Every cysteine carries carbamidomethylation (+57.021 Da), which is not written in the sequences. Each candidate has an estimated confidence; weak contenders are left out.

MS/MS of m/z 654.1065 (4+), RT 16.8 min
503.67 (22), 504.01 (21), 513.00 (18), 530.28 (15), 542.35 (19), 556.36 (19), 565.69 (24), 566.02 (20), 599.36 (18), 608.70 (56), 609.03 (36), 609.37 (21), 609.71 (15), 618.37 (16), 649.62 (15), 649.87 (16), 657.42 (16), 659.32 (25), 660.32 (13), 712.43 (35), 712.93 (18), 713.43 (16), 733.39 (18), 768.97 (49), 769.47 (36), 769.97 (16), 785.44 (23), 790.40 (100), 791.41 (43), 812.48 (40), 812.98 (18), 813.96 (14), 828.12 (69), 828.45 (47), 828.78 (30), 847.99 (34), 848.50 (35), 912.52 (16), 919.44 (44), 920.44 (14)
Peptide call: VVEKAEQQKKAAIISAEGDSKAAEL
Estimated confidence: 0.90
Matched intensity: 45%
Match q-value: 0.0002
Organism: Homo sapiens
Neutral mass: 2612.397 Da
Residues whose order the peaks leave open: V1-I13, S20-E24
Peaks accounted for: b17+++ 609.03 | y6 618.37 | precursor-H2O++++ 649.87 | b13++ 712.43 | y7 733.39 | b14++ 768.97 | y8 790.40 | y8 isotope 791.41 | b15++ 812.48 | b24+++ 828.45 | b16++ 847.99 | b8 or b17++ 912.52 | y9 919.44 | y9 isotope 920.44

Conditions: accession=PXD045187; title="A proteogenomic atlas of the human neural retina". Derived from Homo sapiens. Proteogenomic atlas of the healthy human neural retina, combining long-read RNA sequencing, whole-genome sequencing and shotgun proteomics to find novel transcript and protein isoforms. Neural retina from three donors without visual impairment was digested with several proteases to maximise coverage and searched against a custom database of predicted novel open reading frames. For digestion, chymotrypsin was used. Which instrument? timsTOF Pro 2. Expect fragment mass errors of up to 0.5 m/z.